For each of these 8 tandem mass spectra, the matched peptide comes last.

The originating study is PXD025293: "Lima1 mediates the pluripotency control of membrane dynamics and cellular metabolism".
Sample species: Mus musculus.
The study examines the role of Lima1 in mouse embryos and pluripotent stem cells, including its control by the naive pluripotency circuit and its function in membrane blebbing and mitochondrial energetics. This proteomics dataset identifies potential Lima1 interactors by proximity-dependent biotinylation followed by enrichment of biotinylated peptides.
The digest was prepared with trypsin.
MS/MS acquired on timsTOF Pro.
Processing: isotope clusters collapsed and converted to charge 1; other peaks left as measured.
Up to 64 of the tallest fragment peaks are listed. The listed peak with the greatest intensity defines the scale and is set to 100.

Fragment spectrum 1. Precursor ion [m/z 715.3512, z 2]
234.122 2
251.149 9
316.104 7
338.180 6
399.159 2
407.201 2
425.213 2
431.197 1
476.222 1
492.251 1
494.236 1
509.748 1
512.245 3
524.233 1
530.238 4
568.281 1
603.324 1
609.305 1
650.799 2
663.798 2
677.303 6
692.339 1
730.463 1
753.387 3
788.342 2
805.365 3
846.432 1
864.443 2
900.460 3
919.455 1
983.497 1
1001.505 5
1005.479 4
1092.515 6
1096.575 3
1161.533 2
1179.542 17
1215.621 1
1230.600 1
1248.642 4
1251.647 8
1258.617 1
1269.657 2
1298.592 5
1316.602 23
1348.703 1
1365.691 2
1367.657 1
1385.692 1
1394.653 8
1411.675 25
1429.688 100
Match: LHSSSLQFTLHC(cam)
Confidence: confident
Also possible: nothing close
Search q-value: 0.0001
Peak labels: y2 +HC(cam) 316.104 | y4 +TL 530.238 | y5 +F 677.303 | y6 +Q 805.365 | y8 +SL 1005.479 | y9 +S 1092.515 | y10 +S 1179.542 | y11 +H 1316.602 | b2 +LH 251.149 | b3 +S 338.180 | b4 +S 425.213 | b5 +S 512.245 | b7 +LQ 753.387 | b8 +F 900.460 | b9 +T 1001.505 | b11 +LH 1251.647 | y6-NH3 788.342 | y10-H2O 1161.533 | y11-H2O 1298.592 | b4-H2O 407.201 | b5-H2O 494.236 | b9-H2O 983.497 | b9-H2O++ 492.251 | b10-H2O 1096.575 | parent 1429.688 | int(HSSS) 399.159

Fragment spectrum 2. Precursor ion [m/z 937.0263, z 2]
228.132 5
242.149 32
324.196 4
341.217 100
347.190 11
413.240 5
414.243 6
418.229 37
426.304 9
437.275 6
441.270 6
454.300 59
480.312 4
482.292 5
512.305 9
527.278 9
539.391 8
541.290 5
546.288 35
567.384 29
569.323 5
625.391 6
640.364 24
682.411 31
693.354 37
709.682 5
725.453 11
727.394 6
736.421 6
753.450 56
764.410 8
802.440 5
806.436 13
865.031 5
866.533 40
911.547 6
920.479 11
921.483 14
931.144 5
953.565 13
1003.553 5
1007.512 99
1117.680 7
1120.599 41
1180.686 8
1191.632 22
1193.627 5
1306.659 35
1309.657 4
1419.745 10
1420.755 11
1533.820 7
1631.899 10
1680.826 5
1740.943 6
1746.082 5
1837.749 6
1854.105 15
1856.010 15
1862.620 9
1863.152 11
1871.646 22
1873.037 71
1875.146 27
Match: IQVILDAISNIFQAAEK
Confidence: confident
Also possible: nothing close
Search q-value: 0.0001
Peak labels: y3 +AEK 347.190 | y4 +A 418.229 | y5 +Q 546.288 | y6 +F 693.354 | y7 +I 806.436 | y8 +N 920.479 | y9 +S 1007.512 | y10 +I 1120.599 | y11 +A 1191.632 | y12 +D 1306.659 | y13 +L 1419.745 | y15 +VI 1631.899 | b2 +IQ 242.149 | b3 +V 341.217 | b4 +I 454.300 | b5 +L 567.384 | b6 +D 682.411 | b7 +A 753.450 | b8 +I 866.533 | b9 +S 953.565 | b11 +NI 1180.686 | b4-NH3 437.275 | b7-NH3 736.421 | a4 426.304 | a5 539.391 | a7 725.453 | parent 1873.037 | int(QV) 228.132 | int(ILDA) 413.240 | int(VILD) 441.270 | y13 iso1 1420.755

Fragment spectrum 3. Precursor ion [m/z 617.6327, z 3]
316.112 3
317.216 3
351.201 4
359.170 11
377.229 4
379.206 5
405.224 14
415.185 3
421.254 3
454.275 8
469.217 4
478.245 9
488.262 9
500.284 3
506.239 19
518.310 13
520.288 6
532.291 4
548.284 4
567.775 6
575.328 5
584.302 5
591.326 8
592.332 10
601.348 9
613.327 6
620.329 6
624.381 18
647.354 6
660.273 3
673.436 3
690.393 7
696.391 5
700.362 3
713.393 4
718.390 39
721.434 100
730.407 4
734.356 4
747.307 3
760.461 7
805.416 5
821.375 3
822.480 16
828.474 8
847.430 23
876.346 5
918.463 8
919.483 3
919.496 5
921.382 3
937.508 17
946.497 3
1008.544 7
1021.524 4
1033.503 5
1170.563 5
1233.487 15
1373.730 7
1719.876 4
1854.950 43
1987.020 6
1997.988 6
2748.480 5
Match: PFNWDSEFVQLHFGK
Confidence: fairly confident
Also possible: nothing close
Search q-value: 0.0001
Peak labels: y3 +FGK 351.201 | y4 +H 488.262 | y5 +L 601.348 | y7 +VQ 828.474 | b3 +PFN 359.170 | b5 +WD 660.273 | b6 +S 747.307 | b7 +E 876.346

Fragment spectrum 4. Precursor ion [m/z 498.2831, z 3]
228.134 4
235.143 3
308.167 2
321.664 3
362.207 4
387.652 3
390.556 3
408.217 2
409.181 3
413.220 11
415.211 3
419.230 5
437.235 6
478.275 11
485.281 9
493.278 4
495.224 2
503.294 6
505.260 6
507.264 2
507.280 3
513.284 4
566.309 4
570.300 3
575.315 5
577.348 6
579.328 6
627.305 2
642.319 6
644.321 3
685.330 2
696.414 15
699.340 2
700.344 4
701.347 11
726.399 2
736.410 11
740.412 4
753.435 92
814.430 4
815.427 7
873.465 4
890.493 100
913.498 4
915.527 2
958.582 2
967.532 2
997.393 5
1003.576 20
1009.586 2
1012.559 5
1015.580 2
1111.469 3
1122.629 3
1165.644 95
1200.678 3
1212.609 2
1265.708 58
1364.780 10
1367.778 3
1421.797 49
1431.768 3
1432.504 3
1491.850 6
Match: AGVVYLHGIGITHR
Confidence: confident
Also possible: nothing close
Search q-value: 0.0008
Peak labels: y3 +THR 413.220 | y6 +IGI 696.414 | y7 +G 753.435 | y8 +H 890.493 | y9 +L 1003.576 | y11 +VY 1265.708 | y12 +V 1364.780 | y13 +G 1421.797 | b3 +AGV 228.134 | b7 740.412 | b10 +GIG 967.532 | y5-NH3 566.309 | y7-NH3 736.410 | y8-NH3 873.465 | y8-NH3++ 437.235 | y10-NH3++ 575.315 | int(VVY) 362.207 | int(GVVY) 419.230 | int(VYLH) 513.284

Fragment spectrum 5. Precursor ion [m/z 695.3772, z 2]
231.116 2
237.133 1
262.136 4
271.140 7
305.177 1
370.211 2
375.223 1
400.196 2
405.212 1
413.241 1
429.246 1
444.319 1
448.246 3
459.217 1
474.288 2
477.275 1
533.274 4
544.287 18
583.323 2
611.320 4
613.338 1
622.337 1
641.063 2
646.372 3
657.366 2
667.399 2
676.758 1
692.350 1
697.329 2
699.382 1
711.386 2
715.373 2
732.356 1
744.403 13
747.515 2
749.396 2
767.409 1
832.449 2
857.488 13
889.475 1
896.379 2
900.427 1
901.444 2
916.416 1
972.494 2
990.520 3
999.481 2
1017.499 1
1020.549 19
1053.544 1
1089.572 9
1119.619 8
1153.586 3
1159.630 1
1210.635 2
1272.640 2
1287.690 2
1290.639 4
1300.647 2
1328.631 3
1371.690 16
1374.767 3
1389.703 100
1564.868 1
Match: GNVVYISIPHYK
Confidence: confident
Also possible: nothing close
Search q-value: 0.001
Peak labels: y4 544.287 | y5 +I 657.366 | y6 +S 744.403 | y7 +I 857.488 | y7++ 429.246 | y8 +Y 1020.549 | y9 +V 1119.619 | b3 +GNV 271.140 | b4 +V 370.211 | b5 +Y 533.274 | b7-H2O 715.373

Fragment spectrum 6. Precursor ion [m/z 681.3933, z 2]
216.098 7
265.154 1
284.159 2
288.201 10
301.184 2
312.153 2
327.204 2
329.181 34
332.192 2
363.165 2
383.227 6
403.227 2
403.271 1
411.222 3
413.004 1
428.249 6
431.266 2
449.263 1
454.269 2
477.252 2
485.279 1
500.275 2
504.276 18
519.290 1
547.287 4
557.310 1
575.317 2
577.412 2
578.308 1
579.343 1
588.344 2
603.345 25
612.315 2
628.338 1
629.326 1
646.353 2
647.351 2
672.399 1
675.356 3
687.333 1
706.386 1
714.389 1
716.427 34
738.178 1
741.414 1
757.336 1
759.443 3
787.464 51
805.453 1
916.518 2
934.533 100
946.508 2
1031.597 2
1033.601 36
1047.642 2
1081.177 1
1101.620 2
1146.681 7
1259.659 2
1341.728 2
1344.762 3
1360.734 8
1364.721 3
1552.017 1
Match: TNLVFALVTDLR
Confidence: confident
Also possible: nothing close
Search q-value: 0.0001
Peak labels: y2 +LR 288.201 | y3 +D 403.227 | y4 +T 504.276 | y5 +V 603.345 | y6 +L 716.427 | y7 +A 787.464 | y8 +F 934.533 | y9 +V 1033.601 | y10 +L 1146.681 | b2 +TN 216.098 | b3 +L 329.181 | b4 +V 428.249 | b5 +F 575.317 | b6 +A 646.353 | b7 +L 759.443 | y8-H2O 916.518 | b3-NH3 312.153 | b4-NH3 411.222 | b5-H2O 557.310 | b6-H2O 628.338 | b6-NH3 629.326 | a3 301.184 | int(NLV) 327.204 | int(LVFA) 431.266

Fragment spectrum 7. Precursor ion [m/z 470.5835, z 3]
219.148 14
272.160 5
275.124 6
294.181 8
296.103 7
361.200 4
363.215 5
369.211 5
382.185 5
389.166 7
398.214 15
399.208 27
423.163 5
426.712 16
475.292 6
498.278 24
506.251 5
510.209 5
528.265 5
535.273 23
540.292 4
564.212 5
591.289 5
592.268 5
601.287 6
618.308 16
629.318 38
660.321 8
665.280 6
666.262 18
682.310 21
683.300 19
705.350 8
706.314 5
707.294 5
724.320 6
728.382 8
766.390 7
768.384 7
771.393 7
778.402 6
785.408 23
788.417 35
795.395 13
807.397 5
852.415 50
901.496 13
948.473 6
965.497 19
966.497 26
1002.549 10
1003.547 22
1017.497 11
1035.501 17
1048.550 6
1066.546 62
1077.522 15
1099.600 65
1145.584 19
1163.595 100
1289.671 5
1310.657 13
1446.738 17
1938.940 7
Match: VFPTLGIM(ox)HHNK
Confidence: confident
Also possible: nothing close
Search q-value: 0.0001
Peak labels: y3 +HNK 398.214 | y4 +H 535.273 | y5 +M(ox) 682.310 | y6 +I 795.395 | y7 +G 852.415 | y7++ 426.712 | y8 +L 965.497 | y9 +T 1066.546 | y10 +P 1163.595 | y11 +F 1310.657 | y5-CH4SO 618.308 | y5-NH3 665.280 | y7-CH4SO 788.417 | y8-CH4SO 901.496 | y8-NH3 948.473 | y9-CH4SO 1002.549 | y10-CH4SO 1099.600 | y10-H2O 1145.584 | a2 219.148 | int(TLG) 272.160 | int(PTLG) 369.211 | int(HHN) 389.166

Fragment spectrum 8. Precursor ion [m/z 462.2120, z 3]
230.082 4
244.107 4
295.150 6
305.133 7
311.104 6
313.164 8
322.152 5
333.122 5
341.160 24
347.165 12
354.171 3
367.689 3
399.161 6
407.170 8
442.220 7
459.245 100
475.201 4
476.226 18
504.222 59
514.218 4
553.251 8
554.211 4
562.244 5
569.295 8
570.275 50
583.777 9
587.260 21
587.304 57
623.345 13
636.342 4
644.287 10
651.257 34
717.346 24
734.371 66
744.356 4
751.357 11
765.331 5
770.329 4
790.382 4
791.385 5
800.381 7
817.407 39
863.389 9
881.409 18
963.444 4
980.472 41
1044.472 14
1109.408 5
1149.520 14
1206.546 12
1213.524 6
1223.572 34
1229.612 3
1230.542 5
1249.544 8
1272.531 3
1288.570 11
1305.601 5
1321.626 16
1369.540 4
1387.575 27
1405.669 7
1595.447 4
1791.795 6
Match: PGWYM(ox)FQFHR
Confidence: confident
Also possible: nothing close
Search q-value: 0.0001
Peak labels: y3 +FHR 459.245 | y4 +Q 587.304 | y5 +F 734.371 | y5++ 367.689 | y6 +M(ox) 881.409 | y7 +Y 1044.472 | y8 +W 1230.542 | y9++ +G 644.287 | b3 +PGW 341.160 | b4 +Y 504.222 | b5 +M(ox) 651.257 | y2-NH3 295.150 | y3-NH3 442.220 | y4-H2O 569.295 | y4-NH3 570.275 | y5-NH3 717.346 | y6-CH4SO 817.407 | y7-CH4SO 980.472 | y8-NH3 1213.524 | y9-CH4SO 1223.572 | b5-CH4SO 587.260 | a3 313.164 | a4 476.226 | int(GW) 244.107 | int(YM(ox)) 311.104 | int(GWY) 407.170